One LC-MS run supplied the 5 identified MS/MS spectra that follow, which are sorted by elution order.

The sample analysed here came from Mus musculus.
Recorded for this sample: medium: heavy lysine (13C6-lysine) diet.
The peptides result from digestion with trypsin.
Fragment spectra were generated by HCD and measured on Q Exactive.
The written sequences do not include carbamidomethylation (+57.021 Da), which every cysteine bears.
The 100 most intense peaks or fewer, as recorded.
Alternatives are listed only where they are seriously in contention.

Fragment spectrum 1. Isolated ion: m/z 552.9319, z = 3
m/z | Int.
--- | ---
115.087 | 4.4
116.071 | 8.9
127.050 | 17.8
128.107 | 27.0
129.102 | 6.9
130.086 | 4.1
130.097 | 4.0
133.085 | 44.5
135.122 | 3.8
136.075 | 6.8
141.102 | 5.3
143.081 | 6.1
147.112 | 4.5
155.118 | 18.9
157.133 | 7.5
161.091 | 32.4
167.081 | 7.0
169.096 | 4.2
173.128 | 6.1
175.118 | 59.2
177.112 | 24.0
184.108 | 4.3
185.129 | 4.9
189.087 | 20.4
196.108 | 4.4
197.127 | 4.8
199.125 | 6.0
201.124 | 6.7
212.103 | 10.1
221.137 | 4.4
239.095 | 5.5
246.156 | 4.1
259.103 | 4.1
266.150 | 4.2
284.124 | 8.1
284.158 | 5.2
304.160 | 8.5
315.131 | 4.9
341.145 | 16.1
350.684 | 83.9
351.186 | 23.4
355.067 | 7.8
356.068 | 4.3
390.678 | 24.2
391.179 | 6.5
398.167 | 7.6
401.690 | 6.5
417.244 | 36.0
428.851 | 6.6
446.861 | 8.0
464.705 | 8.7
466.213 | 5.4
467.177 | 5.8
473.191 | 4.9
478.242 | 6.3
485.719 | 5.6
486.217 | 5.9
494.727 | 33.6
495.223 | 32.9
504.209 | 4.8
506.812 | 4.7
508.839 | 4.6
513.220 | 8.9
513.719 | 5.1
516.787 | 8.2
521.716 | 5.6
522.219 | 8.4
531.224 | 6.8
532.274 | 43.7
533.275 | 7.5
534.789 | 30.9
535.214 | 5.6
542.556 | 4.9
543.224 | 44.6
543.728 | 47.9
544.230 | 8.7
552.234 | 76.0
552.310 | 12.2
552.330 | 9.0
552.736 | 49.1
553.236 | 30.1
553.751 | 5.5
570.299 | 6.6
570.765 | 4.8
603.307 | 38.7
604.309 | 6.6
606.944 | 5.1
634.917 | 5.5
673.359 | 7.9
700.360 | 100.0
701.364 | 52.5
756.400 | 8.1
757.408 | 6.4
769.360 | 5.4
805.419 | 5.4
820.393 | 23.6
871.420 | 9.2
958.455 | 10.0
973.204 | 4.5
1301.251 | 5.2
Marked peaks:
  161.091 a(2)
  175.118 y(1)
  189.087 b(2)
  259.103 internal SGN
  284.124 internal PAD
  304.160 y(2)
  341.145 internal PNE
  350.684 y(6)(2+)
  351.186 y(6)(2+) iso1
  398.167 internal PNEG
  417.244 y(3)
  532.274 y(4)
  533.275 y(4) iso1
  603.307 y(5)
  604.309 y(5) iso1
  700.360 y(6)
  701.364 y(6) iso1
  769.360 y(15)-H2O(2+)
  871.420 y(8)
  958.455 y(9)
Matches:
- TSPNEGLSGNPADLER [0.99]

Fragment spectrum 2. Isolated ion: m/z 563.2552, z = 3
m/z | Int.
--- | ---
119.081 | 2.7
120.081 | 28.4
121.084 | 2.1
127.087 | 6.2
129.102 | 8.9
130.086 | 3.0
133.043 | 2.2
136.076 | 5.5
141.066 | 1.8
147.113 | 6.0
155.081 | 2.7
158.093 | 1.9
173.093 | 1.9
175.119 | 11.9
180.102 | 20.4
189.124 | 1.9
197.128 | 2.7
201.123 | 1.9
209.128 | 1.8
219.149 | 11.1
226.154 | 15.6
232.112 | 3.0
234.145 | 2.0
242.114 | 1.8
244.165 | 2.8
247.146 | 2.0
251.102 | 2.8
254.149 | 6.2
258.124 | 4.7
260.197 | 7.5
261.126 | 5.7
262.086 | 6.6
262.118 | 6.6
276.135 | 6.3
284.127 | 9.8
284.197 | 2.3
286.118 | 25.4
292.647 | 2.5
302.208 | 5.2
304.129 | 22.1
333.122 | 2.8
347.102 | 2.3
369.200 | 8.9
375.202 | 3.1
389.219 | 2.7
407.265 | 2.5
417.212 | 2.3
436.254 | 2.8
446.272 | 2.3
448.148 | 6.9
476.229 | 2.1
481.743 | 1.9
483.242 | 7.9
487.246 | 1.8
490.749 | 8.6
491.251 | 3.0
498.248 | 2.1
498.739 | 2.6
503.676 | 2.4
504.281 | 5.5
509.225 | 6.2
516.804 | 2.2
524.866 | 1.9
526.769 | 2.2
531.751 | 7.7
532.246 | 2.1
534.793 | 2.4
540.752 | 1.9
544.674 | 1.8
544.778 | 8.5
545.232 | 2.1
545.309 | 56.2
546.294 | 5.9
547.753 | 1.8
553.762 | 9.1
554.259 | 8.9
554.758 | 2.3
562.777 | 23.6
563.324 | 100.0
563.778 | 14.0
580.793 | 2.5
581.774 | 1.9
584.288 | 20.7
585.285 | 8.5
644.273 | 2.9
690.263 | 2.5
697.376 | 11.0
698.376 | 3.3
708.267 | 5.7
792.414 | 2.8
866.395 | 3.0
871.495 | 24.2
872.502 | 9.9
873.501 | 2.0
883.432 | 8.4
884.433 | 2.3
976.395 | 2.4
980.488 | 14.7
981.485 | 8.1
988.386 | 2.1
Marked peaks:
  133.043 imm. C(cam)
  158.093 y(1)-NH3
  175.119 y(1)
  197.128 b(2)-CH4SO
  261.126 b(2)
  292.647 y(5)(2+)
  333.122 internal TCA
  347.102 internal CAD
  369.200 y(3)
  448.148 internal TCAD
  481.743 y(9)-H2O(2+)
  483.242 y(4)
  490.749 y(9)(2+)
  491.251 y(9)(2+) iso1
  584.288 y(5)
  644.273 b(6)-CH4SO
  690.263 b(6)-H2O
  697.376 y(6)
  698.376 y(6) iso1
  708.267 b(6)
  883.432 y(8)
  884.433 y(8) iso1
  980.488 y(9)
  981.485 y(9) iso1
Matches:
- IM(ox)TCADPGEITNGHR [0.99]

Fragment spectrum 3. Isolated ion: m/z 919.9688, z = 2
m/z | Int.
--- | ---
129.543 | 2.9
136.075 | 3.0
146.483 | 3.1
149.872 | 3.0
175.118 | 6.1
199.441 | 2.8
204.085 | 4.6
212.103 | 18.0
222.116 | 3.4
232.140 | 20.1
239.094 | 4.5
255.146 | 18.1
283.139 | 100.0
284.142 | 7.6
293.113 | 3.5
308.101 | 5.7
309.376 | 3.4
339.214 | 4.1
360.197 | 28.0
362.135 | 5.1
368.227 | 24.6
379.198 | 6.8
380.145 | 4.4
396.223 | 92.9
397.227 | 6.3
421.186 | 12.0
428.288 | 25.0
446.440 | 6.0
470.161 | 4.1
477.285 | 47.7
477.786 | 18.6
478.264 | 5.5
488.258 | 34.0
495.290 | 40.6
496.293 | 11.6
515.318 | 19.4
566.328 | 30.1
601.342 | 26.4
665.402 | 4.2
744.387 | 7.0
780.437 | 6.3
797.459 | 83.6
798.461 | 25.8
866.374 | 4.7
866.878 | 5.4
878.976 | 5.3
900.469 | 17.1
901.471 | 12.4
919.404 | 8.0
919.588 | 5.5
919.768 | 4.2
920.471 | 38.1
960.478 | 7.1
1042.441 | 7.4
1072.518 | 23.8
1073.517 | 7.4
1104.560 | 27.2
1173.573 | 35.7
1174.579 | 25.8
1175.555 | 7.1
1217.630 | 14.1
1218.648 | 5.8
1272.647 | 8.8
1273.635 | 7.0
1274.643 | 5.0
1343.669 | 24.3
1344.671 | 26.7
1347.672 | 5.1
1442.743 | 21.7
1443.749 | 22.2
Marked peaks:
  380.145 b(4)-NH3
  428.288 y(4)
  515.318 y(5)
  744.387 y(7)
  900.469 y(9)
  901.471 y(9) iso1
  1072.518 y(11)
  1073.517 y(11) iso1
  1173.573 y(12)
  1174.579 y(12) iso1
  1272.647 y(13)
  1343.669 y(14)
  1344.671 y(14) iso1
  1442.743 y(15)
  1443.749 y(15) iso1
Matches:
- (pyro)-QDAVVAVTGDGVNDSPALK [0.90]

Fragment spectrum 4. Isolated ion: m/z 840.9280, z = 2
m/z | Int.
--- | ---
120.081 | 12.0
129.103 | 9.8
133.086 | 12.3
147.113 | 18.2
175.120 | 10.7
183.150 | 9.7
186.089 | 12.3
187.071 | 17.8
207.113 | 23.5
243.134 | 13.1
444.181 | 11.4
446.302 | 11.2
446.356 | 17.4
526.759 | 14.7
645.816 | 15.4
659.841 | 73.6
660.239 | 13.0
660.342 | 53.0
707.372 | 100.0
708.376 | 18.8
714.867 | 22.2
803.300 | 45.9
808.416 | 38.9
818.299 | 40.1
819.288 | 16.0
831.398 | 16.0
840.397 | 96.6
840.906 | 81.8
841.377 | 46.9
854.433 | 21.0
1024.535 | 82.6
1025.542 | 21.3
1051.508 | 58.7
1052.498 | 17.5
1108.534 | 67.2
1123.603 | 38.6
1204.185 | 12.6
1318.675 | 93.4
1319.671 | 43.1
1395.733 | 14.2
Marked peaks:
  120.081 imm. F
  129.103 y(1)-H2O
  147.113 y(1)
  187.071 b(2)
  707.372 y(6)
  708.376 y(6) iso1
  854.433 y(7)
  1024.535 y(9)
  1025.542 y(9) iso1
  1123.603 y(10)
  1395.733 y(13)
Matches:
- GEVSGQVGLFPSNYVK [0.90]

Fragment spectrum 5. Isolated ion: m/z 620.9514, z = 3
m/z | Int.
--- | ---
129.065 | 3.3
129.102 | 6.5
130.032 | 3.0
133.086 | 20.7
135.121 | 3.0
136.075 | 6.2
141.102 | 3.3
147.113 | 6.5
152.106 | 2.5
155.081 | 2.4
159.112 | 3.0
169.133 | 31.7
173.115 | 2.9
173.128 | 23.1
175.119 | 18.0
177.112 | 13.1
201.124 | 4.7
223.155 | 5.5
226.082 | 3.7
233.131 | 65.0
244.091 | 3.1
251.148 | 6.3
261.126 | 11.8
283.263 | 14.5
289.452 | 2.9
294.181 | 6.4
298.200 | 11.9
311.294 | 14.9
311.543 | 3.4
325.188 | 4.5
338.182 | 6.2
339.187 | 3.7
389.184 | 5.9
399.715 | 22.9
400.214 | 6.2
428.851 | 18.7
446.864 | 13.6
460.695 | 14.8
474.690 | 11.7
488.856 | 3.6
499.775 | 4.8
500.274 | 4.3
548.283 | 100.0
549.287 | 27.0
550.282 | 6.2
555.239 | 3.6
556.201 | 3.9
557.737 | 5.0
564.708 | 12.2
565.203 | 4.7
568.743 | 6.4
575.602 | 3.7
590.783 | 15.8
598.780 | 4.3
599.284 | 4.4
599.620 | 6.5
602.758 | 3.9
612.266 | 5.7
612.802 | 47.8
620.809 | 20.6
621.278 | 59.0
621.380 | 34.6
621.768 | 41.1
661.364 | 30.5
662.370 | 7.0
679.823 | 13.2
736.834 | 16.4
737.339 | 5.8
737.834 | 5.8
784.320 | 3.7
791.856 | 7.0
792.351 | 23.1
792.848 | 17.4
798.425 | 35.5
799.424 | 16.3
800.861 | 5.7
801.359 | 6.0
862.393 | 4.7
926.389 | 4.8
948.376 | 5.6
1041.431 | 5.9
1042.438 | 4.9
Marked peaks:
  173.128 internal TV-CO
  175.119 y(1)
  201.124 internal TV
  223.155 internal HL-CO
  233.131 a(2)
  244.091 internal QD
  251.148 internal HL
  261.126 b(2)
  325.188 b(3)-CH4SO
  338.182 internal TVH
  389.184 b(3)
  399.715 y(6)(2+)
  400.214 y(6)(2+) iso1
  499.775 y(8)(2+)
  500.274 y(8)(2+) iso1
  548.283 y(4)
  549.287 y(4) iso1
  555.239 b(5)-CH4SO
  599.620 precursor-CH4SO(3+)
  612.802 y(10)-H2O(2+)
  661.364 y(5)
  662.370 y(5) iso1
  736.834 y(12)(2+)
  737.339 y(12)(2+) iso1
  737.834 y(12)(2+) iso2
  791.856 y(13)-H2O(2+)
  792.351 y(13)-NH3(2+)
  792.848 y(13)-NH3(2+) iso1
  798.425 y(6)
  799.424 y(6) iso1
  800.861 y(13)(2+)
  801.359 y(13)(2+) iso1
Matches:
- M(ox)LQDDEDTVHLPFER [0.99]